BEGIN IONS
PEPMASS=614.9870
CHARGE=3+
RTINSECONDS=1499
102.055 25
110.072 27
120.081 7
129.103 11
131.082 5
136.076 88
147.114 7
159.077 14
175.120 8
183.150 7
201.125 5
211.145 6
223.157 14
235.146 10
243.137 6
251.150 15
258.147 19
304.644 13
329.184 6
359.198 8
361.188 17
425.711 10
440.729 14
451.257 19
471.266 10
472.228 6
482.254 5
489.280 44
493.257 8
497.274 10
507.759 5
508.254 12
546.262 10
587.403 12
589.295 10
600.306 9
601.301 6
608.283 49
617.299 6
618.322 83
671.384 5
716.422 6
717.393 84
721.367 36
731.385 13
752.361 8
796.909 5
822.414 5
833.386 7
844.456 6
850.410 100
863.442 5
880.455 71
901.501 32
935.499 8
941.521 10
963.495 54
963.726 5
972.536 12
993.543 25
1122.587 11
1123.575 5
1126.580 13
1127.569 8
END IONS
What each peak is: none made
Candidate: not identified
Observed mass: 1841.939 Da

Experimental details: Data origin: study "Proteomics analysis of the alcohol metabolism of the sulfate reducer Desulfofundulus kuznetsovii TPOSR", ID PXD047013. The origin of the sample is Desulfofundulus sp. TPOSR. Conditions of this sample: strain: TPOSR (DSM 110707); genome: GCF_011393055.1; material: cells; treatment: lactate (20 mM) as electron donor; time: mid-exponential phase. The peptides result from digestion with trypsin. How were the spectra acquired? On Orbitrap Exploris 480, using HCD.